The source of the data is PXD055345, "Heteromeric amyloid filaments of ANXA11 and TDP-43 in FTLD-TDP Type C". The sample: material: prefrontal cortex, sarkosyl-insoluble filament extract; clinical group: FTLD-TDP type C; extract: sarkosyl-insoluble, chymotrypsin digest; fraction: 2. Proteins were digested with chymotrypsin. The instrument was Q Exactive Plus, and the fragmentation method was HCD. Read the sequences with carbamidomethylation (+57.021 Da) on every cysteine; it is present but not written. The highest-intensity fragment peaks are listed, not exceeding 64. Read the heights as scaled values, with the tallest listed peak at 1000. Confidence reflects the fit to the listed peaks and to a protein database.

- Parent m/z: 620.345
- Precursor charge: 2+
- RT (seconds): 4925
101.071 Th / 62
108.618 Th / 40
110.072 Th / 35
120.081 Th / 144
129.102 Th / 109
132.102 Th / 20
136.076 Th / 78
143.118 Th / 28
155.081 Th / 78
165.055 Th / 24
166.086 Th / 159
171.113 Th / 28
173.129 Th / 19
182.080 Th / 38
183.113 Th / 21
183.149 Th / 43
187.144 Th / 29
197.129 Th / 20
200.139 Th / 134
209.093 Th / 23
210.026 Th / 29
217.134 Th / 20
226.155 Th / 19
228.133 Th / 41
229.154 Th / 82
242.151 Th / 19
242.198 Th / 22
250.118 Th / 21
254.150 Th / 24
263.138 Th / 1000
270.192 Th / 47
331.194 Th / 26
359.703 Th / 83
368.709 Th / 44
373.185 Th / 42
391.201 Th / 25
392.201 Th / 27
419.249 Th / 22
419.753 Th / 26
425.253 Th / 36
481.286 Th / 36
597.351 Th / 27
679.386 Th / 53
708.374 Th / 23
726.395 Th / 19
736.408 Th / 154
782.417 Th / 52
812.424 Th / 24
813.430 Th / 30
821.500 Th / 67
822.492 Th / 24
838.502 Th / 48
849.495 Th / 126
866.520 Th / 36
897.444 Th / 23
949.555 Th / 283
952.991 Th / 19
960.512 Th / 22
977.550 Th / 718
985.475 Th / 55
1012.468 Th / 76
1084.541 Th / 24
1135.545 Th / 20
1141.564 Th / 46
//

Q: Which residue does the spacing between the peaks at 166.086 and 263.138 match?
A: The step is 97.052; proline (P) has residue mass 97.053 and matches it.

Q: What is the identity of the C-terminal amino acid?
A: Phenylalanine (F).

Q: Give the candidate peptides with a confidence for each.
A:
1. RLPGGPTGLQPF [0.99]

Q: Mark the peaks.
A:
Q immonium	101.071
F immonium	120.081
int(GL-CO)	143.118
int(PG)	155.081
y1	166.086
int(GL)	171.113
int(LQ)	242.151
a2	242.198
y2	263.138
b2	270.192
b7-H2O^2	331.194
b8-H2O^2	359.703
b8^2	368.709
y3-H2O	373.185
y3	391.201
b9^2	425.253
b5	481.286
b7	679.386
b8	736.408
a9	821.500
b9	849.495
a10	949.555
b10	977.550